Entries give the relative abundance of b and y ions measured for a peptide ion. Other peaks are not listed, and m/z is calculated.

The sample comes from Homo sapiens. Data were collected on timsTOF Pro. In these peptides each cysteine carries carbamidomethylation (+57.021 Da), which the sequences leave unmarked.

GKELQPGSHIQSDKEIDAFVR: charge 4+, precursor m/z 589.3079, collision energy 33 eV
- 492.293/999 (y4)
- 1092.568/549 (y9)
- 607.320/544 (y5)
- 590.304/460 (y10²⁺)
- 315.166/450 (b3)
- 779.405/440 (y13²⁺)
- 899.958/410 (y16²⁺)
- 421.256/218 (y3)
- 797.415/124 (b8)
- 1179.600/124 (y10)

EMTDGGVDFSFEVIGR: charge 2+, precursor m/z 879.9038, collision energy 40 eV
- 807.436/999 (y7)
- 720.404/837 (y6)
- 261.090/631 (b2)
- 954.504/631 (y8)
- 1069.531/602 (y9)
- 345.224/445 (y3)
- 1282.643/440 (y12)
- 232.140/425 (y2)
- 444.293/411 (y4)
- 690.276/359 (b7)
- 952.372/354 (b9)
- 591.208/311 (b6)
- 1397.670/301 (y13)
- 1168.600/296 (y10)
- 573.336/291 (y5)
- 1315.515/263 (b12)
- 477.165/258 (b4)
- 805.303/258 (b8)
- 1498.717/220 (y14)
- 1225.621/210 (y11)

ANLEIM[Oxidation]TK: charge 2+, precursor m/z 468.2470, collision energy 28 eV
- 789.381/999 (b7)
- 637.323/922 (y5)
- 395.196/897 (y3)
- 688.333/760 (b6)
- 508.280/563 (y4)
- 864.450/478 (y7)
- 750.407/307 (y6)